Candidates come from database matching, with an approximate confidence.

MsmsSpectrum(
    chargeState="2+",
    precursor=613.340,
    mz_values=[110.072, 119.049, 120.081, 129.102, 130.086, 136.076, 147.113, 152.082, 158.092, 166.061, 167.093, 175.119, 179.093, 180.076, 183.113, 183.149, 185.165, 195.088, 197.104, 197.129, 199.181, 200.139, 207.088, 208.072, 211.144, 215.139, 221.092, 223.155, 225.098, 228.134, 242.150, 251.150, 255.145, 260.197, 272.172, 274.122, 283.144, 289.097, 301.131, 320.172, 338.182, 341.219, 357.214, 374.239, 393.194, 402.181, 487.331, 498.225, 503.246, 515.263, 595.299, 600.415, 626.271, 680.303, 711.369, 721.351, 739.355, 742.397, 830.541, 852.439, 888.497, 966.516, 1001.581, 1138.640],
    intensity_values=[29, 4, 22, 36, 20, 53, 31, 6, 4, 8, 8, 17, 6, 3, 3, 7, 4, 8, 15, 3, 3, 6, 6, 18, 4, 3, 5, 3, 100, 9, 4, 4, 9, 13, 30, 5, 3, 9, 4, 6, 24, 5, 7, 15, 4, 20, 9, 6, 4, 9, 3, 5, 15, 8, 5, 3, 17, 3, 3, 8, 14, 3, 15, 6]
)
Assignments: 147.113 = y(1); 260.197 = y(2); 374.239 = y(3); 888.497 = y(7); 1001.581 = y(8); 1138.640 = y(9); 225.098 = b(2); 338.182 = b(3); 626.271 = b(5); 739.355 = b(6); 852.439 = b(7); 129.102 = y(1)-H2O; 130.086 = y(1)-NH3; 357.214 = y(3)-NH3; 207.088 = b(2)-H2O; 320.172 = b(3)-H2O; 721.351 = b(6)-H2O; 197.104 = a(2); 200.139 = internal LN-CO; 223.155 = internal HL-CO; 228.134 = internal LN; 242.150 = internal QL; 251.150 = internal HL; 274.122 = internal LC(+57.02); 289.097 = internal C(+57.02)Q; 341.219 = internal LLN; 402.181 = internal LC(+57.02)Q; 515.263 = internal LC(+57.02)QL; 110.072 = immonium H
Plausible peptides:
#1 SHLC(+57.02)QLLNLK (confident)
PTMs: carbamidomethylation on C4
Matched intensity: 61%
Measured neutral mass: 1224.665 Da
Order not shown by the fragments: C4-Q5

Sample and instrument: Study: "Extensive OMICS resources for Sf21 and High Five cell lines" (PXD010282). Organisms in this study: Spodoptera frugiperda and Trichoplusia ni. Sample details: strain: Sf21; material: cells; extract: tryptic peptides, high pH reversed-phase prefractionated; method: MaxQuant Andromeda peak list, HCD FTMS. Proteolysis was carried out with trypsin. Multiply charged fragments may be listed at their singly charged m/z, since the data were charge-deconvoluted.